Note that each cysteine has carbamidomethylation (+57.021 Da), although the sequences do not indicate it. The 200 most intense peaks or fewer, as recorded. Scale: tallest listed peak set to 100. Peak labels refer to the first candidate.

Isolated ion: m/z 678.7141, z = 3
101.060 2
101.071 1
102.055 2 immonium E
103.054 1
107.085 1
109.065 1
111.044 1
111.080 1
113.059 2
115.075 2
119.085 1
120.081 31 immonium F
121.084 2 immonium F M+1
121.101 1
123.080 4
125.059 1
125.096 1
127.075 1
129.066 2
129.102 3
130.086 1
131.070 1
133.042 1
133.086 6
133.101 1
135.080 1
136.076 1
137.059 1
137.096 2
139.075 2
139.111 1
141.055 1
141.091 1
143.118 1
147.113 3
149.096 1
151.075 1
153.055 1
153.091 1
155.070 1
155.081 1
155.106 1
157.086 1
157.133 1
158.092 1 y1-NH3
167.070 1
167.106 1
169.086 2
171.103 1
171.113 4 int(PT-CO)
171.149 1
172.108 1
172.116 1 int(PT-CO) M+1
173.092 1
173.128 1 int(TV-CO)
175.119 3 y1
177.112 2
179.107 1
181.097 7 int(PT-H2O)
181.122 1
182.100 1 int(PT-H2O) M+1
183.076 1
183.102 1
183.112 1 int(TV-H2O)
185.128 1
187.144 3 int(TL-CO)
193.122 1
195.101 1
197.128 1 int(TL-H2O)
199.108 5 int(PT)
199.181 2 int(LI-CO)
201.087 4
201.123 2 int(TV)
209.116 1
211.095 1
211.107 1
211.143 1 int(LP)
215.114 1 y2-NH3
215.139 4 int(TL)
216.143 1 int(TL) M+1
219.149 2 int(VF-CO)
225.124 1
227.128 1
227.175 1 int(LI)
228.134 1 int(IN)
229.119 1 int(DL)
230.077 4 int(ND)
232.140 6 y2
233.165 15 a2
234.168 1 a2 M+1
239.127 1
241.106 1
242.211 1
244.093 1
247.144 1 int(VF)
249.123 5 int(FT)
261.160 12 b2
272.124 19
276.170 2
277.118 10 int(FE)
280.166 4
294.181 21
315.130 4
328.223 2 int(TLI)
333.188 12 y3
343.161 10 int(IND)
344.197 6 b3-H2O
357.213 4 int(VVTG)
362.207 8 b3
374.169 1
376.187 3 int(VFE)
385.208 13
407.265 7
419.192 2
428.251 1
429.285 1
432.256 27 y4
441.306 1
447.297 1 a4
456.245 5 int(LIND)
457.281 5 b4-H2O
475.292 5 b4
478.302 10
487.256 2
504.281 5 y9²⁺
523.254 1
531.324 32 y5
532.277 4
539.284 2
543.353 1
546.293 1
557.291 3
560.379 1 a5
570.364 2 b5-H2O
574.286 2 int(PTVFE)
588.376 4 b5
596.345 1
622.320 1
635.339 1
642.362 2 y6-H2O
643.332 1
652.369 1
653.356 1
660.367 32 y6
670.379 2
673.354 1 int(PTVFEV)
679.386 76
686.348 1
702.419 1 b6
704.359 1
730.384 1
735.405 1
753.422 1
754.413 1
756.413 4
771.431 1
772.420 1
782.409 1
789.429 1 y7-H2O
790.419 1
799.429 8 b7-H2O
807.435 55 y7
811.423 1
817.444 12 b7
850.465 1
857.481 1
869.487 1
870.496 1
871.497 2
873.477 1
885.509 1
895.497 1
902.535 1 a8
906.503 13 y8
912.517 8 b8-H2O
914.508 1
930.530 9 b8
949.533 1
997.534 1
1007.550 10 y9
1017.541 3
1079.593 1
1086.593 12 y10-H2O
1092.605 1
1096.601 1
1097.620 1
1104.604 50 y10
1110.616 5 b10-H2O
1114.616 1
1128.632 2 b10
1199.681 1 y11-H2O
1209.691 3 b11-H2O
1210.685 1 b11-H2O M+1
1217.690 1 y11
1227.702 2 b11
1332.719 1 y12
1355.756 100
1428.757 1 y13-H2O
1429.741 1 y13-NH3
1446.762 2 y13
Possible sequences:
* LFTLINDLPTVFEVVTGR (99%)
Formula: C95H152N22O27; Monoisotopic mass: 2033.1197 Da; Precursor error: +0.4 ppm; Observed mass: 2033.120 Da; Order not shown by the fragments: L1-F2

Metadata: Origin (species): Nicotiana benthamiana. Sample details: material: leaf nuclear fractions and isolated Cajal bodies; extract: fluorescence-activated sorted nuclei and particles, crosslink reversed; method: label-free, Orbitrap Exploris 480, top20 HCD; pooled peak list. Protein digestion was performed with trypsin. Fragments with a clear isotope pattern were recalculated as singly charged ions.